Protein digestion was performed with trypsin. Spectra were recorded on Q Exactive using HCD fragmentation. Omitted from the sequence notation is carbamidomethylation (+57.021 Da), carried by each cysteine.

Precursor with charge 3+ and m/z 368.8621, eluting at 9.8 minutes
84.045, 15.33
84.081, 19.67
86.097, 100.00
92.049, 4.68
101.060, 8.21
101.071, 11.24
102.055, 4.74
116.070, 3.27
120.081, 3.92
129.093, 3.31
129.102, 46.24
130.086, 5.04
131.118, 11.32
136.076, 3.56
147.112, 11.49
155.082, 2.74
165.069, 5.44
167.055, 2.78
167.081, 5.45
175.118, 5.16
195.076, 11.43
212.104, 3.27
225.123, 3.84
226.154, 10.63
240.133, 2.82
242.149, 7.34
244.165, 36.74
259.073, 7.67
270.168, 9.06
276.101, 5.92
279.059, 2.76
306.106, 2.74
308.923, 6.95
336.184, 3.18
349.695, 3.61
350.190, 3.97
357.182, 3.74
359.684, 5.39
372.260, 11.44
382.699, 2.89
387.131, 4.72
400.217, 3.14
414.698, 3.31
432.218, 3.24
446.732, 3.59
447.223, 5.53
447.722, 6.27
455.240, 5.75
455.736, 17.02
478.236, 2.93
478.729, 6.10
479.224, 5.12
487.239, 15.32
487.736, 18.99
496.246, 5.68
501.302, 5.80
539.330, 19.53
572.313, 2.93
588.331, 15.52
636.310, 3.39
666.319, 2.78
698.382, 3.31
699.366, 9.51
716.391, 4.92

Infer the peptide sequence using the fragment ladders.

For precursor m/z 368.8621 and charge 3+: neutral mass 1103.564 Da.

The y series is read from the C-terminus and starts from water plus a proton (19.018):
y1 147.112: +128.094 = K
y2 244.165: +97.053 = P
y3 372.260: +128.095 = K
y4 501.302: +129.042 = E
y5 588.331: +87.029 = S
y6 716.391: +128.060 = Q
Spacing between the final y ion and MH+: 388.18 = a stretch of undetermined residues

These singly charged ions give only part of the sequence: {388.18}QSEKPK.

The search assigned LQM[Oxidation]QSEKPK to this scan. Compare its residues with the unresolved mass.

- LQM[Oxidation]: calculated 388.178, observed 388.18
Whole peptide: calculated 1103.564 Da, measured 1103.564.

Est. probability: 0.99
Fragment annotation: imm. E-H2O at 84.045, imm. K-NH3 at 84.081, imm. L/I at 86.097, imm. Q at 101.071, imm. E at 102.055, y1-H2O at 129.102, y1-NH3 at 130.086, y1 at 147.112, b2-NH3 at 225.123, y2-H2O at 226.154, b2 at 242.149, y2 at 244.165, int QM[Oxidation] at 276.101, y6-H2O^2 at 349.695, y6-NH3^2 at 350.190, y3 at 372.260, y7-CH4SO^2 at 400.217, y7^2 at 432.218, y8-H2O^2 at 487.239, y8-NH3^2 at 487.736, y8^2 at 496.246, y4 at 501.302, y5 at 588.331, y6-H2O at 698.382, y6-NH3 at 699.366, y6 at 716.391